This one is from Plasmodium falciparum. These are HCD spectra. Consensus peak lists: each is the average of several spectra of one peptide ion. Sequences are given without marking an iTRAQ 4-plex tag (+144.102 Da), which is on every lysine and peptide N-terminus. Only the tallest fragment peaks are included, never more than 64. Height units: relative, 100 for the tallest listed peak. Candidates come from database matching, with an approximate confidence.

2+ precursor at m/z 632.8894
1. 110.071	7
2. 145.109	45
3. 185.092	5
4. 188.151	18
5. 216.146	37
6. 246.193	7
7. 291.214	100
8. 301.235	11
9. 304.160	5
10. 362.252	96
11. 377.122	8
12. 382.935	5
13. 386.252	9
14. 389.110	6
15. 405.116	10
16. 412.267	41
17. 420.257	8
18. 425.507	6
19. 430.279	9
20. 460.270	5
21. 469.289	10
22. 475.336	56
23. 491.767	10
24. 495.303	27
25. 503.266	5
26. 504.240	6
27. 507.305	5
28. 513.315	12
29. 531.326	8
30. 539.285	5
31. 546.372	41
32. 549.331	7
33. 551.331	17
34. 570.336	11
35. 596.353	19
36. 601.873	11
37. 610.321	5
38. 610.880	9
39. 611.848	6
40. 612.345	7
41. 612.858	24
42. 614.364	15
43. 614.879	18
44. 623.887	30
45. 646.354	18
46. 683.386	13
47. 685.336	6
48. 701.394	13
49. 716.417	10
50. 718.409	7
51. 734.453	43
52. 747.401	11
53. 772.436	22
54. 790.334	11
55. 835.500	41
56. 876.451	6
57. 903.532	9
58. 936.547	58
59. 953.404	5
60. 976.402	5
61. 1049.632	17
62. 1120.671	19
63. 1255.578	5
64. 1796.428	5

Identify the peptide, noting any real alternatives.
AITTTSALAK 99%

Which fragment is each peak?
intact tag = 145.11 | a1 = 188.15 | b1 = 216.15 | y1 = 291.21 | a2 = 301.24 | y2 = 362.25 | b3-H2O = 412.27 | b3 = 430.28 | y3 = 475.34 | b4-H2O = 513.32 | b4 = 531.33 | y4 = 546.37 | b5-H2O = 614.36 | parent-H2O^2 = 623.89 | b6-H2O = 701.39 | y6 = 734.45 | b7-H2O = 772.44 | y7 = 835.50 | b8 = 903.53 | y8 = 936.55 | y9 = 1049.63